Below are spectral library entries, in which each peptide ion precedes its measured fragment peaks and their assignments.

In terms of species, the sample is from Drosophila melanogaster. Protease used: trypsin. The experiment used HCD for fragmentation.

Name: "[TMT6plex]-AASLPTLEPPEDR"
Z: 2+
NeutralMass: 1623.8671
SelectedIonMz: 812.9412
productMz: [1470.76, 1469.76, 1467.75, 1466.75, 1452.74, 1395.71, 1324.68, 1253.64, 1166.61, 1053.52, 1012.59, 984.60, 956.47, 883.55, 865.54, 855.55, 770.46, 752.45, 742.47, 742.34, 629.38, 613.30, 596.27, 595.28, 579.24, 572.36, 554.35, 553.26, 544.37, 526.36, 516.24, 499.22, 459.28, 457.19, 456.21, 441.27, 441.24, 439.18, 431.28, 376.28, 372.25, 359.16, 344.25, 342.13, 324.16, 301.21, 294.18, 290.15, 273.21, 273.12, 230.17, 227.10, 199.11, 188.16, 186.15, 181.10, 175.12, 173.15, 158.09, 136.08, 120.08, 116.07, 112.09, 110.07]
abundance: [219, 146, 164, 86, 43, 82, 125, 103, 68, 407, 216, 41, 34, 90, 40, 50, 183, 53, 38, 36, 36, 999, 274, 83, 31, 453, 101, 155, 208, 32, 59, 67, 648, 45, 139, 90, 59, 106, 106, 54, 252, 39, 82, 62, 54, 250, 33, 207, 149, 35, 472, 70, 77, 39, 48, 42, 591, 43, 54, 67, 81, 47, 35, 80]
ion: [null, null, null, null, null, null, "y12+", "y11+", "y10+", "y9+", "b8+", "a8+", "y8+", "b7+", "b7-H2O+", "a7+", "b6+", "b6-H2O+", "a6+", "y6+", null, "y5+", "y5-NH3+", "y5-H2O+", null, "b4+", "b4-H2O+", null, "a4+", null, "y4+", "y4-NH3+", "b3+", null, null, "b3-H2O+", "internal-PTLE", "internal-PPED", "a3+", null, "b2+", null, "a2+", "internal-PED", "internal-EPP", "b1+", null, "y2+", "a1+", "y2-NH3+", "cleaved tag", "internal-EP", "internal-PT", null, null, "internal-PT-H2O", "y1+", null, "y1-NH3+", null, null, null, "Imm-R-NH3", null]
Assignment confidence: almost certain

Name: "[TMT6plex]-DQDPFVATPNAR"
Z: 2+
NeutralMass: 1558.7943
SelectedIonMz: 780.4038
productMz: [1407.69, 1406.69, 1403.68, 1217.62, 1004.51, 1003.51, 974.53, 973.53, 972.53, 932.48, 929.51, 833.41, 832.41, 817.42, 764.42, 763.43, 759.39, 682.37, 664.42, 629.34, 615.90, 588.28, 577.35, 490.32, 473.33, 473.26, 457.25, 445.26, 440.23, 376.28, 359.21, 345.20, 330.27, 313.24, 283.14, 273.21, 248.18, 246.16, 230.17, 227.86, 216.10, 213.09, 212.10, 200.14, 199.11, 197.13, 195.08, 188.16, 185.09, 177.10, 176.16, 175.12, 173.15, 173.13, 169.13, 167.08, 158.09, 155.08, 147.11, 136.08, 120.08, 115.09, 112.09, 110.07]
abundance: [62, 42, 122, 53, 66, 62, 572, 463, 194, 71, 70, 117, 84, 51, 62, 58, 50, 53, 90, 45, 44, 335, 166, 128, 64, 59, 68, 50, 100, 312, 45, 240, 44, 43, 53, 69, 123, 46, 999, 50, 49, 62, 112, 84, 60, 64, 42, 45, 54, 60, 78, 364, 52, 61, 98, 42, 68, 59, 104, 151, 184, 65, 50, 256]
ion: [null, null, null, null, null, null, null, null, "y9+", null, null, null, "b5+", null, null, null, null, null, null, "y6+", null, "b3+", null, null, null, "b2+", "y4+", "a2+", "y4-NH3+", null, null, "b1+", null, null, "internal-PNA", null, null, "y2+", "cleaved tag", null, null, null, null, null, null, null, null, null, null, null, null, "y1+", null, null, null, null, "y1-NH3+", null, null, null, "Imm-F", null, "Imm-R-NH3", null]
Assignment confidence: almost certain

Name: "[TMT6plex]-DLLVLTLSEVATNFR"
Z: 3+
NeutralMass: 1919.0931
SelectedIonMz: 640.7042
productMz: [1552.68, 1451.76, 1066.03, 923.46, 866.56, 707.38, 670.43, 608.32, 583.15, 571.37, 541.39, 458.28, 430.93, 430.29, 419.20, 398.07, 376.28, 373.32, 345.20, 335.36, 329.24, 328.01, 322.19, 305.95, 284.16, 283.14, 279.87, 242.92, 234.12, 232.18, 230.17, 217.08, 216.10, 197.13, 192.01, 189.09, 188.64, 188.64, 187.14, 183.11, 175.12, 158.09, 143.36, 138.60, 138.59, 138.59, 132.18, 121.33, 120.73, 120.73, 120.73, 120.08, 120.01, 114.98, 113.63, 106.71, 106.11, 106.11, 106.11]
abundance: [87, 107, 86, 143, 128, 146, 590, 227, 89, 999, 96, 582, 77, 149, 96, 75, 84, 93, 318, 88, 75, 74, 88, 86, 85, 70, 79, 72, 121, 91, 206, 172, 76, 121, 72, 75, 85, 94, 225, 137, 237, 91, 76, 81, 120, 79, 65, 71, 88, 98, 100, 115, 76, 73, 78, 80, 96, 156, 126]
ion: [null, null, null, "y8+", "b6-H2O+", "y6+", "b4+", "y5+", null, "b3+", null, "b2+", null, "a2+", "y3-NH3+", null, null, null, "b1+", null, null, null, "y2+", null, null, null, null, null, null, null, "cleaved tag", "internal-SE", "internal-TN", null, null, "internal-SE-CO", null, null, null, null, "y1+", "y1-NH3+", null, null, null, null, null, null, null, null, null, "Imm-F", null, null, null, null, null, null, null]
Assignment confidence: almost certain